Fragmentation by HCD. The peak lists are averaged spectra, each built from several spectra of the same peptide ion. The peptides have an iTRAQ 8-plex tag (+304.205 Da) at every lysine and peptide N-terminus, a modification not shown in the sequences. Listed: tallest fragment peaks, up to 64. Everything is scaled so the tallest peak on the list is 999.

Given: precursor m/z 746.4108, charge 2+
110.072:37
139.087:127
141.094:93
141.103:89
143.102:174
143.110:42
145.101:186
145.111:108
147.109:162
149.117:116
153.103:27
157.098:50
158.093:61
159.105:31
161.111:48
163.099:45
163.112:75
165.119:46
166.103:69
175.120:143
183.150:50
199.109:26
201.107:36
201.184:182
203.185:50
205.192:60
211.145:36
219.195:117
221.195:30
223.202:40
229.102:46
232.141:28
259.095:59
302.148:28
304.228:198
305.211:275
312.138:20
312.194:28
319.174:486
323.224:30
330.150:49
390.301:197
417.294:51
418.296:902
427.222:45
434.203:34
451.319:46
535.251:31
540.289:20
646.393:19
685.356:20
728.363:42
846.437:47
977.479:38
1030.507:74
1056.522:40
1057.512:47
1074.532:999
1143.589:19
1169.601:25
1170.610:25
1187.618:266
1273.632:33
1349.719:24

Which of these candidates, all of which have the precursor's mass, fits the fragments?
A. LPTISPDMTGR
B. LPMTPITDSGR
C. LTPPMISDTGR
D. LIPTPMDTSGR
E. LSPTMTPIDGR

Answer: B
The b and y ion matches total 5 for A, 10 for B, 5 for C, 6 for D and 4 for E.

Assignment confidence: 99%
Peak annotations:
y1-17 158.093
y1 175.120
internal-PI-28 183.150
internal-TP 199.109
internal-PM-28 201.107
internal-PI 211.145
internal-PM 229.102
y2 232.141
y3-17 302.148
intact tag 305.211
internal-PMT-18 312.138
internal-TPI 312.194
y3 319.174
internal-PMT 330.150
a1 390.301
b1 418.296
internal-PITD 427.222
y4 434.203
y5 535.251
internal-PMTPI 540.289
b3 646.393
y7-17 728.363
y8 846.437
y9 977.479
y10-18 1056.522
y10-17 1057.512
y10 1074.532